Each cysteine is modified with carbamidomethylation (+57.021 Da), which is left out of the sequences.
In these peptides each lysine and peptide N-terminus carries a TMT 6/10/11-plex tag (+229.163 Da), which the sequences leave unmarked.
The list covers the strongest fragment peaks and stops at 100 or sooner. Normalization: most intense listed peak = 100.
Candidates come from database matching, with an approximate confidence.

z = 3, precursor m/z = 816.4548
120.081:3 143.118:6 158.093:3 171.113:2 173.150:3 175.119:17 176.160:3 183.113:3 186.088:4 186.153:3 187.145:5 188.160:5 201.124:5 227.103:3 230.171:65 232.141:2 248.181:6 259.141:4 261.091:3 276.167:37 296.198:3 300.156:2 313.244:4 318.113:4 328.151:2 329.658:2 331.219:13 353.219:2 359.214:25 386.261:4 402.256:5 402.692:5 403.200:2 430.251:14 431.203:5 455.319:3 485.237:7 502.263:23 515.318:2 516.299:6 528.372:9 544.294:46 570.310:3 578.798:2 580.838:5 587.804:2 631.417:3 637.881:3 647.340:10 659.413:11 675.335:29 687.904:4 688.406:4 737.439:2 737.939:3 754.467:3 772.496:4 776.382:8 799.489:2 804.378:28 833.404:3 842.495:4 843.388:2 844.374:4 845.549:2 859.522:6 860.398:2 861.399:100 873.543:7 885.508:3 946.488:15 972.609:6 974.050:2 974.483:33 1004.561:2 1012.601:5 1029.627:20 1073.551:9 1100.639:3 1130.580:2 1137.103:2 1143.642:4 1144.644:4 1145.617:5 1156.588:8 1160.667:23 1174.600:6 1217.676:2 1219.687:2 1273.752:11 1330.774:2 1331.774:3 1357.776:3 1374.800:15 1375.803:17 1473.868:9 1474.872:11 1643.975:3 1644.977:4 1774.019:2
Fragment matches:
* 143.118 = GI-CO internal
* 158.093 = y1-NH3
* 171.113 = GI internal
* 175.119 = y1
* 183.113 = VT-H2O internal
* 186.088 = AN internal
* 201.124 = VT internal
* 227.103 = PE internal
* 230.171 = tag ion
* 259.141 = y2-NH3
* 261.091 = ME internal
* 276.167 = y2
* 300.156 = EGI internal
* 318.113 = MEG internal
* 328.151 = PET internal
* 331.219 = a1
* 359.214 = b1
* 402.256 = a2
* 403.200 = TIMG internal
* 430.251 = b2
* 455.319 = KP internal
* 485.237 = y4-NH3
* 502.263 = y4
* 515.318 = y7++
* 516.299 = a3
* 528.372 = GLK internal
* 544.294 = b3
* 580.838 = y8++
* 647.340 = a4
* 659.413 = MGLK internal
* 675.335 = b4
* 687.904 = y10++
* 688.406 = y10++ isotope
* 737.439 = y11++
* 737.939 = y11++ isotope
* 776.382 = a5
* 804.378 = b5
* 833.404 = a6
* 842.495 = y5-NH3
* 843.388 = b6-H2O
* 844.374 = b6-NH3
* 859.522 = y5
* 861.399 = b6
* 946.488 = a7
* 972.609 = y6
* 974.483 = b7
* 1012.601 = y7-NH3
* 1029.627 = y7
* 1073.551 = b8
* 1143.642 = y8-NH3
* 1144.644 = y8-NH3 isotope
* 1156.588 = b9-H2O
* 1160.667 = y8
* 1174.600 = b9
* 1273.752 = y9
* 1357.776 = y10-NH3
* 1374.800 = y10
* 1375.803 = y10 isotope
* 1473.868 = y11
* 1474.872 = y11 isotope
* 1643.975 = y13
* 1644.977 = y13 isotope
Matches: {"EANMEGIVTIMGLKPETR": 0.99}
Mods: only the fixed ones
Chemical formula: C100[13C]8H185N25[15N]2O32S2
Intensity explained: 87%
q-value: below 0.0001
Protein: Neural cell adhesion molecule 1 (Ncam1, P13595)
Location: 555-572

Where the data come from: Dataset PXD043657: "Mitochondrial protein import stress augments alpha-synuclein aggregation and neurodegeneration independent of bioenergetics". Species of origin: Mus musculus. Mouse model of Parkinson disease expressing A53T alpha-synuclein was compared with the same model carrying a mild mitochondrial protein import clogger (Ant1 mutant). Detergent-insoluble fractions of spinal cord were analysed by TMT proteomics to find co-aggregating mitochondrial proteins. Sample conditions: material: spinal cord, Triton X-100 insoluble fraction; extract: 0.5% Triton X-100 insoluble fraction. The protease here was trypsin. The spectra were recorded on Orbitrap Fusion Lumos.